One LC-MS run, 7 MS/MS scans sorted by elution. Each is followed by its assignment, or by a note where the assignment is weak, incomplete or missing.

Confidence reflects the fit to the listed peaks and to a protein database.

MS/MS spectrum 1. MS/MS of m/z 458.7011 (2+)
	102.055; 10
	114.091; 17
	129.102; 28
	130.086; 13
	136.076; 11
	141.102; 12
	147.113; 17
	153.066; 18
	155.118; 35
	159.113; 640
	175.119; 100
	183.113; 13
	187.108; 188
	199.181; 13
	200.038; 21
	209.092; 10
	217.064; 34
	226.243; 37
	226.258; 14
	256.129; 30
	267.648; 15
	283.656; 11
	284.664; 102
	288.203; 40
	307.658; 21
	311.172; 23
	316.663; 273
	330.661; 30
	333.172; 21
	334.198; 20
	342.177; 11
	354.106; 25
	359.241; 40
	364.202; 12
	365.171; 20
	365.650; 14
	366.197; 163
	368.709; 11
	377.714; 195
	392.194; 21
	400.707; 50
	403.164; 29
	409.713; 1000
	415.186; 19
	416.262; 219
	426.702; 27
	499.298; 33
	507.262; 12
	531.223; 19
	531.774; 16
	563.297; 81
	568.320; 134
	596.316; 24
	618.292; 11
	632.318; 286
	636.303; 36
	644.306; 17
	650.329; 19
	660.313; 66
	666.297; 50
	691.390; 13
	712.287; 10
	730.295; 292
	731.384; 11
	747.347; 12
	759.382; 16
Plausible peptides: {"SVS[Phospho]M[Oxidation]GAIR": "very high"}
Calculated monoisotopic mass: 915.3885 Da
Share of listed intensity explained: 75%
Cleavages seen: 7 of 7
Observed mass: 915.388 Da
Residues the ladder does not order: none
Identified fragments:
409.713,parent-H3PO4(2+)
159.113,a2
730.295,y6
632.318,y6-H3PO4
316.663,y6-H3PO4(2+)
416.262,y4
187.108,b2
366.197,y7-H3PO4(2+)
175.119,y1
563.297,y5
666.297,y6-CH4SO
359.241,y3
288.203,y2
499.298,y5-CH4SO
256.129,b3-H3PO4
403.164,b4-H3PO4
426.702,parent-CH4SO(2+)
354.106,b3
415.186,y7(2+)
531.223,b6-H3PO4
644.306,b7-H3PO4
365.650,y6(2+)
731.384,y7-H3PO4
712.287,y6-H2O

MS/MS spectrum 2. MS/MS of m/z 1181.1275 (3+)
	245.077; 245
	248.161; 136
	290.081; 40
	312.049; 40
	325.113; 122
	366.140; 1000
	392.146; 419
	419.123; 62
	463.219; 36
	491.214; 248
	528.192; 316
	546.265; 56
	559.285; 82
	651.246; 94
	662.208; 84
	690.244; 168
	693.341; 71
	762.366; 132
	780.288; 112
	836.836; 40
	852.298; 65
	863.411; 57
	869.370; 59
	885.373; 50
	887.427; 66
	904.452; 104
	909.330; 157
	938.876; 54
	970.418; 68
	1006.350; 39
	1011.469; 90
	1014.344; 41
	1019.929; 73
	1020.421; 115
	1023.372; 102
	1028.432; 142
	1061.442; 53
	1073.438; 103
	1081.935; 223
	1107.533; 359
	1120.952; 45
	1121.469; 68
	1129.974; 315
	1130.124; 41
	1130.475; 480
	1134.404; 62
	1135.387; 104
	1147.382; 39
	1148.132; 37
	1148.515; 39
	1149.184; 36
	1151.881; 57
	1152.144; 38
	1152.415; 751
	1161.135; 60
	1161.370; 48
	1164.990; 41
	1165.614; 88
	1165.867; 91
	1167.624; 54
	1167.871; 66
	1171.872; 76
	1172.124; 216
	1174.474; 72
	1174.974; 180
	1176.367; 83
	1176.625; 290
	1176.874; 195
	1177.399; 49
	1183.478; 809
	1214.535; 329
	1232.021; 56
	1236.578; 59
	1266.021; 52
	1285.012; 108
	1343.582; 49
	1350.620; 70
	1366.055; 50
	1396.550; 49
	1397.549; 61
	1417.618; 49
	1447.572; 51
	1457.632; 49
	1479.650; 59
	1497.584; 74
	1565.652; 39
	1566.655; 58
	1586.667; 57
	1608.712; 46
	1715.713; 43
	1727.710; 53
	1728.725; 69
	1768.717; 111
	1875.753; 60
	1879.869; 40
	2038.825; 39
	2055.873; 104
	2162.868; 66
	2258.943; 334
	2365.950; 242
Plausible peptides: unassigned
Observed mass: 3540.361 Da

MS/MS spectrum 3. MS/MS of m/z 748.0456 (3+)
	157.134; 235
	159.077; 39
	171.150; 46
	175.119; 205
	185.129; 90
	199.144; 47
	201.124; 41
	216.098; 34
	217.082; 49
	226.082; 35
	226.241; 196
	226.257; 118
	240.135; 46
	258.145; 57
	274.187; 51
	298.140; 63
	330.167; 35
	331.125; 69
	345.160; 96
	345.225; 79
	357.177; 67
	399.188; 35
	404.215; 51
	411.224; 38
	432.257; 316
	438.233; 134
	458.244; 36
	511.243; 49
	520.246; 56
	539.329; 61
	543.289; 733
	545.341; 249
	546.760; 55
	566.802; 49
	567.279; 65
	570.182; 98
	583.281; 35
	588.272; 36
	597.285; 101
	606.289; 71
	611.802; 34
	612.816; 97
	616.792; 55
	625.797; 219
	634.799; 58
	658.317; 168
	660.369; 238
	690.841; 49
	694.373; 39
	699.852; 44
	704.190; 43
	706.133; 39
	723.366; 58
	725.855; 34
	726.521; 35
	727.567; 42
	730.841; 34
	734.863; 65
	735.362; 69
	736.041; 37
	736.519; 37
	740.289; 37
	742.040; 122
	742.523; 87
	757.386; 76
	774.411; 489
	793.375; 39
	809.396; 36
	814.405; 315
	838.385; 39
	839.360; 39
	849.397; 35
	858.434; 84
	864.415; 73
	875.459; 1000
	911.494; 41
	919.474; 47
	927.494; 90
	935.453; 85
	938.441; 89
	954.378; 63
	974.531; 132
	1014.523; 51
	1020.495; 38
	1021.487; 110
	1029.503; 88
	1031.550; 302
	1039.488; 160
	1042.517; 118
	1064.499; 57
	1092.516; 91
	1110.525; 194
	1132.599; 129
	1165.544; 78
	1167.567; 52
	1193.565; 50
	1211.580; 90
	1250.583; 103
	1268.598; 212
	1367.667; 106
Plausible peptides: unassigned
Observed mass: 2241.115 Da

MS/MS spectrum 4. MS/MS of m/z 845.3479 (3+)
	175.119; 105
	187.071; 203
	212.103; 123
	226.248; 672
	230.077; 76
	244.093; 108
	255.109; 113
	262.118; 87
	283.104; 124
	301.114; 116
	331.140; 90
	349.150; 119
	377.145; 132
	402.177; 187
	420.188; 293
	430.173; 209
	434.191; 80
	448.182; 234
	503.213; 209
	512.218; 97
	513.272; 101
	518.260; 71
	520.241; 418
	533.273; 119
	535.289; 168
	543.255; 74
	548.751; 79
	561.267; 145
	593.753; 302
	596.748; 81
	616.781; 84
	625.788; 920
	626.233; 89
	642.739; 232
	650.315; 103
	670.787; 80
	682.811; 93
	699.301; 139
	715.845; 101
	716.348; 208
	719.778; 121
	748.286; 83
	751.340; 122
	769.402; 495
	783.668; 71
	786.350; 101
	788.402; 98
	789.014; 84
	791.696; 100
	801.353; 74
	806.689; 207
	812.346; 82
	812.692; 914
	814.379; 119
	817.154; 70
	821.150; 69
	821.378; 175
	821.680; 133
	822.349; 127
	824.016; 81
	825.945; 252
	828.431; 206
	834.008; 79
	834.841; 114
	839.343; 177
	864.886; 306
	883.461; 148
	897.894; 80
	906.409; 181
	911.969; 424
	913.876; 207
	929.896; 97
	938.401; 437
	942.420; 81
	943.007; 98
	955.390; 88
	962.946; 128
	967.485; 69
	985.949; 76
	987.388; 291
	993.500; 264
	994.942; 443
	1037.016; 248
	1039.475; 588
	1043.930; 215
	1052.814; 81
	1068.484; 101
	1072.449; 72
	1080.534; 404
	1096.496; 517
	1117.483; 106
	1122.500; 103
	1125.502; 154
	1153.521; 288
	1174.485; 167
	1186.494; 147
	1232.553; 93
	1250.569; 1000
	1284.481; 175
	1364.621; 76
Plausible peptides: unknown
Observed mass: 2533.022 Da

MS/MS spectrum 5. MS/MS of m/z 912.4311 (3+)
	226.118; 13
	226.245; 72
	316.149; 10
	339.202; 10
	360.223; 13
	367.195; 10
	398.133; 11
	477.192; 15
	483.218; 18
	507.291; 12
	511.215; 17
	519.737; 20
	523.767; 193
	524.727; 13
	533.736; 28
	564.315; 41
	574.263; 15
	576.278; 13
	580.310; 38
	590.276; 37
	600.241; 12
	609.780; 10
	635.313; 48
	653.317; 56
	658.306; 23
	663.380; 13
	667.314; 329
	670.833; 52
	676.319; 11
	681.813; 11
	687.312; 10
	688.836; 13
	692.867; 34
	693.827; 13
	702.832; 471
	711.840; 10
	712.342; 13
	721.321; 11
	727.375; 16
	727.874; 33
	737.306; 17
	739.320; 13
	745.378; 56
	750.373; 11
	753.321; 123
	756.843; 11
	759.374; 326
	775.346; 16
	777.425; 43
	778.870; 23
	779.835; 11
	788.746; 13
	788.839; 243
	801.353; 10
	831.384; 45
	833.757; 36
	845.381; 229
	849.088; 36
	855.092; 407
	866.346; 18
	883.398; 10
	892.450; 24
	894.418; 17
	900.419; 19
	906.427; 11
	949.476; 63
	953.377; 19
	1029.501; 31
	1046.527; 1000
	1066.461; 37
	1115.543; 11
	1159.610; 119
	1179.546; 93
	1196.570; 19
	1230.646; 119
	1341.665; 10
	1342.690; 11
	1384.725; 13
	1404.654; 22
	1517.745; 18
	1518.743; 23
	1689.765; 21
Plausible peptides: no peptide assigned
Observed mass: 2734.271 Da

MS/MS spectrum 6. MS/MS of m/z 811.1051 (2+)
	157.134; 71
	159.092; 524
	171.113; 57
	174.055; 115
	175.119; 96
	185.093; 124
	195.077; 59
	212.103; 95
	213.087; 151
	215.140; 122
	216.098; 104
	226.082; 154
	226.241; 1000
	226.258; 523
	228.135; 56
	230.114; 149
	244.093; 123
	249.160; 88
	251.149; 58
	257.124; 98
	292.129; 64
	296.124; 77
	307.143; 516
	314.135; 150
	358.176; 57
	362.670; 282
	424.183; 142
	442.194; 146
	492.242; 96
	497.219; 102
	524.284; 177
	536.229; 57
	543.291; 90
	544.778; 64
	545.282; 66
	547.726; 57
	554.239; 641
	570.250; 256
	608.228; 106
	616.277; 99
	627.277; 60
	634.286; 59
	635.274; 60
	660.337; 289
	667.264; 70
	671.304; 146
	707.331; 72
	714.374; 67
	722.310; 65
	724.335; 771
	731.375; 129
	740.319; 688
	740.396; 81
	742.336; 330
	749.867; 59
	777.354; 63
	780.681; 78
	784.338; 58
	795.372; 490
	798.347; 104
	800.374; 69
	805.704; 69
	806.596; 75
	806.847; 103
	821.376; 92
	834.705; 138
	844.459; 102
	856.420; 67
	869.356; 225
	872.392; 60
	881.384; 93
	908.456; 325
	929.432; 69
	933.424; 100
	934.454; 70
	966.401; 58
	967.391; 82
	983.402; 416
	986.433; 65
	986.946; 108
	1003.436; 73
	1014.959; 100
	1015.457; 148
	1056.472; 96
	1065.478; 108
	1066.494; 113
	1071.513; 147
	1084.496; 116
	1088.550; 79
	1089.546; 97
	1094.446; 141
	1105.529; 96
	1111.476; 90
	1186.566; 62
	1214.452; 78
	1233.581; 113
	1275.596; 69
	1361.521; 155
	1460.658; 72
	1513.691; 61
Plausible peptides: none found
Observed mass: 1620.196 Da

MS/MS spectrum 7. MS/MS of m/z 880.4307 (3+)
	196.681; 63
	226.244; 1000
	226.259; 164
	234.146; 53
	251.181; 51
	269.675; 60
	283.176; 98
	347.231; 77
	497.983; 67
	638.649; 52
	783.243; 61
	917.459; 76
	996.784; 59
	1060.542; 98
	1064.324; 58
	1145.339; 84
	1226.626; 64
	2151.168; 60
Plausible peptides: not identified
Observed mass: 2638.270 Da

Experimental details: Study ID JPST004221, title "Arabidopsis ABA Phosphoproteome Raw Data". Organism of origin: Arabidopsis thaliana. Experimental condition: strain: Col-0; genotype: wild type; material: shoot; treatment: abscisic acid (ABA); dose: 50 µM; time: 90 min; extract: phosphopeptide enrichment (HAMMOC). The protease used was trypsin. Data were collected with HCD fragmentation on Q Exactive.